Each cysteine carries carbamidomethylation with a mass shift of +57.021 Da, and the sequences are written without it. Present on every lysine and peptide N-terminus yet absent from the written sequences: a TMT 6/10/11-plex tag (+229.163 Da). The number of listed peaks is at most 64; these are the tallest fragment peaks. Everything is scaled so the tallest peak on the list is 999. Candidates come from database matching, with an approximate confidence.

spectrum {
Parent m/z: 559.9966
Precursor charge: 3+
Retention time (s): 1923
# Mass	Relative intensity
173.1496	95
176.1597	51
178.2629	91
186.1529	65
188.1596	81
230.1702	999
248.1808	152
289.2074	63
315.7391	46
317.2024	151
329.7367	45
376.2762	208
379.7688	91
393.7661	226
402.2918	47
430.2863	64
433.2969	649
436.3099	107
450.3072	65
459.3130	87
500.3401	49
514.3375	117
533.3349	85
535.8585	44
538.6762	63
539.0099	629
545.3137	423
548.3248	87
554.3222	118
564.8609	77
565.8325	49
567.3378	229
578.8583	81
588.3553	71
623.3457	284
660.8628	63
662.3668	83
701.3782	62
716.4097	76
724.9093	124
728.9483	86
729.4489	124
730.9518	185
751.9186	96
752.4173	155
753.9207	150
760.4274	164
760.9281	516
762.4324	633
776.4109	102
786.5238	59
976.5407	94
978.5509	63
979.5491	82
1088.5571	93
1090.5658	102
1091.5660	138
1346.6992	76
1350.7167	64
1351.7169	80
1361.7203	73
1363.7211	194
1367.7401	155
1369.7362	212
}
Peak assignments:
mz,ion
376.2762,y1
433.2969,y2
548.3248,y3
662.3668,y4
776.4109,y5
567.3378,y6²⁺
317.2024,b1
430.2863,b2
545.3137,b3
565.8325,b6²⁺
623.3457,b7²⁺
289.2074,a1
402.2918,a2
554.3222,parent-NH3³⁺
701.3782,int DKNN
230.1702,cleaved tag
Peptide matches:
  SLDKNNDGK	99%
Modified residues: only the fixed ones
Calculated monoisotopic mass: 1676.9666 Da
Precursor mass error: +0.8 ppm
Explained intensity: 37%
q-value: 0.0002
Order not shown by the fragments: none

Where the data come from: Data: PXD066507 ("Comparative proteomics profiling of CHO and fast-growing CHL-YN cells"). The sample was obtained from Cricetulus griseus. Sample details: tmt channels: CHO-K1-IgG cells, CHL-YN-IgG cells, lung tissue (triplicates); fraction: 12. Protease for the digest: trypsin. Note that the data were acquired on Orbitrap Fusion Lumos with HCD fragmentation.